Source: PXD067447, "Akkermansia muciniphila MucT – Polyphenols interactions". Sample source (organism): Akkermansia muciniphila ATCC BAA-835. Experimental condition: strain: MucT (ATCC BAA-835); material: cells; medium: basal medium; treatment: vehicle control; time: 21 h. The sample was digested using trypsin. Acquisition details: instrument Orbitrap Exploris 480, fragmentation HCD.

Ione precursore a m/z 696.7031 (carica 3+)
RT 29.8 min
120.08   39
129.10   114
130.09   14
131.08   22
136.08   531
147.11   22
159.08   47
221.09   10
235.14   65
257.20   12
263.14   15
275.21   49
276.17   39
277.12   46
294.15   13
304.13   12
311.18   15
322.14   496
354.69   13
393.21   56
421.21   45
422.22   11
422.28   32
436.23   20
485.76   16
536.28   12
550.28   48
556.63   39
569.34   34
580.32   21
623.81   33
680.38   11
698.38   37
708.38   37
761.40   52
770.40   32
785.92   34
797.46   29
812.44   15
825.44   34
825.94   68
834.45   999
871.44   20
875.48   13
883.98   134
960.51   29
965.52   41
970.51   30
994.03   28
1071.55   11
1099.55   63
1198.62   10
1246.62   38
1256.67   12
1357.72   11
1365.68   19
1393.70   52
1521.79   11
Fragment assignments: 147.11 y1, 275.21 y2, 422.28 y3, 569.34 y4, 698.38 y5, 797.46 y6, 960.51 y7, 1256.67 y10, 1357.72 y11, 785.92 y13 2+, 834.45 y14 2+, 883.98 y15 2+, 965.52 y16 2+, 994.03 y17 2+, 159.08 b2, 322.14 b3, 421.21 b4, 129.10 y1-H2O, 130.09 y1-NH3, 257.20 y2-H2O, 680.38 y5-H2O, 1071.55 y8-NH3, 536.28 y8-NH3 2+, 825.44 y14-H2O 2+, 825.94 y14-NH3 2+, 304.13 b3-H2O, 131.08 a2, 294.15 a3, 393.21 a4, 221.09 internal GY, 235.14 internal YV-CO, 263.14 internal YV, 276.17 internal FK, 277.12 internal EF, 311.18 internal PGR, 580.32 internal PGRTPA, 120.08 imm. F, 136.08 imm. Y
Candidates:
1. TGYVPGRTPAQYVEFFKK	0.99
Modified residues: none | Calculated monoisotopic mass: 2087.0840 Da | Mass error: +1.7 ppm | Matched intensity: 85% | Backbone bonds with an ion: 14 of 17 | Source protein: Thioredoxin domain-containing protein (Amuc_2057, B2UP96) | Species: Akkermansia muciniphila | Neutral mass: 2087.087 Da